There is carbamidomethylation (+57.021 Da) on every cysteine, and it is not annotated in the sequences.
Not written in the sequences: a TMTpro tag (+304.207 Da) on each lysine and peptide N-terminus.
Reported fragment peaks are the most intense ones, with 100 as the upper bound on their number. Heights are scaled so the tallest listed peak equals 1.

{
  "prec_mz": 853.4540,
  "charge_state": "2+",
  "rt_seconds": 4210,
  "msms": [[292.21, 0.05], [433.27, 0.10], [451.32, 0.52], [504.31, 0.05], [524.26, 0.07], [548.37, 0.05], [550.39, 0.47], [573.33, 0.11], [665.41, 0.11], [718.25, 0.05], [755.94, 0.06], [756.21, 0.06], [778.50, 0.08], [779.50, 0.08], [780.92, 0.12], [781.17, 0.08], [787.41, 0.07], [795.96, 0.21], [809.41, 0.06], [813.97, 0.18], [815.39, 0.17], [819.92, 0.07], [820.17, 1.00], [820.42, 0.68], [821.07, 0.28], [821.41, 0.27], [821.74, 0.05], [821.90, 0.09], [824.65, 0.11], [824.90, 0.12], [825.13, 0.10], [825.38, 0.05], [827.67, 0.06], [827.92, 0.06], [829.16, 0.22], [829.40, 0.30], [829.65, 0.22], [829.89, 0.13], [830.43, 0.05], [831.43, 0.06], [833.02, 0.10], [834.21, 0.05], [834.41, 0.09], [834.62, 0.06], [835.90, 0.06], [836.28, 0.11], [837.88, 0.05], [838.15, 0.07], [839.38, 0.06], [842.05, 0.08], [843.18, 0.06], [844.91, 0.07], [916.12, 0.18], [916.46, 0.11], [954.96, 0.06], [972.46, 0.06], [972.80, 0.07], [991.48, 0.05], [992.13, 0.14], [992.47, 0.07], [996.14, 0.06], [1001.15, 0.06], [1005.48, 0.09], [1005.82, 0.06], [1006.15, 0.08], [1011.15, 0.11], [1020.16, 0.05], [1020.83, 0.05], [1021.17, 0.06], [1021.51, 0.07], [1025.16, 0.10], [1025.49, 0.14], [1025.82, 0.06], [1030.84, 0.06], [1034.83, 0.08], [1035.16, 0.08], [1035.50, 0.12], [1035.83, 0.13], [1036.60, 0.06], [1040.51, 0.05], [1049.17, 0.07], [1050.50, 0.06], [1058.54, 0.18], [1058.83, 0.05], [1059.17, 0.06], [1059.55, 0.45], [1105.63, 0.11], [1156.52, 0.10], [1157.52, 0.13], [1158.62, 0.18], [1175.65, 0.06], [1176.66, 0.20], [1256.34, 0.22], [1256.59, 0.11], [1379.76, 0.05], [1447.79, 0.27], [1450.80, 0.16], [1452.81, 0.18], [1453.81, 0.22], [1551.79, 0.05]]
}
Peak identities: 451.32 [y1+], 550.39 [y2+], 665.41 [y3+], 778.50 [y4+], 433.27 [b1+], 504.31 [b2+], 1156.52 [b7+], 1175.65 [y8-H3PO4+], 573.33 [b3-H3PO4+], 830.43 [b5-H3PO4+], 1058.54 [b7-H3PO4+], 831.43 [b5-H3PO4+ M+1], 1157.52 [b7+ M+1]
Potential peptides:
* QAS[+79.9663]QELDVK, 99%
Calculated mass: 1704.8945 Da
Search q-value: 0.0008
Protein match: Transcriptional regulator ATRX (Atrx, Q61687)
Taxon: Mus musculus
Measured neutral mass: 1704.893 Da

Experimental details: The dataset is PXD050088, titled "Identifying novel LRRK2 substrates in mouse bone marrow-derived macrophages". The sample originates from Mus musculus. Sample conditions: material: bone marrow-derived macrophages. Protein cleavage by trypsin. Acquisition: CID on Orbitrap Eclipse.